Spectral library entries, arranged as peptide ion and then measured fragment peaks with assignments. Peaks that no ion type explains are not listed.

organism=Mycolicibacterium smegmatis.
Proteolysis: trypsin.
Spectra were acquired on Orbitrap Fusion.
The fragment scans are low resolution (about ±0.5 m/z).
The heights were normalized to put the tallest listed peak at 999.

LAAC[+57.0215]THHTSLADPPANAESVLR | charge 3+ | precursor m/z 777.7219
157.2 150 a2 or y1-H2O
175.2 218 y1
185.1 128 b2
474.3 80 y4
490.4 99 b9^2
527.5 999 y10^2
603.4 99 y5
631.1 198 b12-H2O^2
639.9 277 b12^2
674.4 95 y6
737.2 94 b14^2
788.5 142 y7
842.4 57 y8-NH3
859.6 221 y8
860.5 75 y8 iso1
874.4 53 b8-H2O
892.6 57 b8
956.6 375 y9
957.5 195 y9 iso1
1053.6 683 y10
1054.7 244 y10 iso1
1074.5 62 b10-H2O
1278.6 225 b12
1279.6 114 b12 iso1
Reliability: 99%

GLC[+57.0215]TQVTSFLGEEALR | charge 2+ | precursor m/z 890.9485
143.1 269 a2
171.1 634 b2
175.2 549 y1
271.2 176 y2-NH3
331.1 330 b3
341.2 274 y3-H2O
359.3 280 y3
432.2 265 b4
488.3 292 y4
542.2 212 b5-H2O
617.3 220 y5
674.4 733 y6
787.4 364 y7
788.5 209 y7 iso1
934.6 243 y8
1021.6 553 y9
1022.5 208 y9 iso1
1122.6 999 y10
1123.6 830 y10 iso1
1221.7 586 y11
1222.7 349 y11 iso1
Reliability: 99%

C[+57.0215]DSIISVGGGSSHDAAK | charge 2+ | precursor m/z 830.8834
129.2 145 y1-H2O
133.1 116 a1
201.1 82 y2-NH3
218.1 84 y2
276.1 508 b2
289.2 82 y3
335.1 97 a3
345.2 662 b3-H2O
363.1 866 b3
404.2 107 y4
448.2 201 a4
458.2 641 b4-H2O
459.1 119 b4-H2O iso1
476.1 237 b4
541.2 148 y5
628.4 119 y6
772.5 120 y8
886.5 999 y10
887.5 215 y10 iso1
968.5 91 y11-NH3
985.5 317 y11
986.6 91 y11 iso1
1054.6 77 y12-H2O
1072.6 913 y12
1073.6 315 y12 iso1
1185.7 528 y13
1186.7 121 y13 iso1
Reliability: 99%

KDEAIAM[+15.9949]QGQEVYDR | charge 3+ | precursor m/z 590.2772
136.1 252 imm Y
175.1 960 y1
244.2 300 b2
290.2 230 y2
356.2 151 b3-NH3
373.1 162 b3
388.3 177 b7^2
426.2 212 b4-H2O
444.3 372 b4
453.2 879 y3
454.2 201 y3 iso1
529.3 332 a5
552.3 937 y4
553.4 280 y4 iso1
557.4 751 b5
628.3 861 b6
629.4 156 b6 iso1
663.3 179 y11^2 or y5-H2O
681.4 999 y5
682.3 258 y5 iso1
775.4 228 b7
792.4 225 y6-NH3
809.4 469 y6
866.4 499 y7
867.4 299 y7 iso1
960.5 129 b9
977.4 280 y8-NH3
978.5 128 y8-NH3 iso1
994.5 273 y8
995.4 145 y8 iso1
Reliability: 99%